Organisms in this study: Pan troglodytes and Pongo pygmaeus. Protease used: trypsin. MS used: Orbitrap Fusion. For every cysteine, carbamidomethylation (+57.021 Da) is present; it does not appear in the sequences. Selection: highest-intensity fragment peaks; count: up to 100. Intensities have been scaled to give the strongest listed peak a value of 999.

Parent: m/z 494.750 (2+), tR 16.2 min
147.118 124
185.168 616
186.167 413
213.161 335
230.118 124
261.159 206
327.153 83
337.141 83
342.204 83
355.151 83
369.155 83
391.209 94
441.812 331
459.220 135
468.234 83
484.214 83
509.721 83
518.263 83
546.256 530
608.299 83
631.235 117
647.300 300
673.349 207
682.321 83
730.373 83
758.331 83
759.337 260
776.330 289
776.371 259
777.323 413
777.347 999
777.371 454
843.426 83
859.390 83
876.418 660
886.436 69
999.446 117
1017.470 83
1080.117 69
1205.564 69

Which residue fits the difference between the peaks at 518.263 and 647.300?
Taking the difference yields 129.037, in agreement with glutamate (E), residue mass 129.043.

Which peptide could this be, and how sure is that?
LVEEQENK
Est. probability: 0.95

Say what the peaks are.
185.168: a2 | 213.161: b2 | 261.159: y2 | 342.204: b3 | 518.263: y4 | 647.300: y5 | 758.331: y6-H2O | 776.330: y6

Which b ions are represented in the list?
b2 and b3.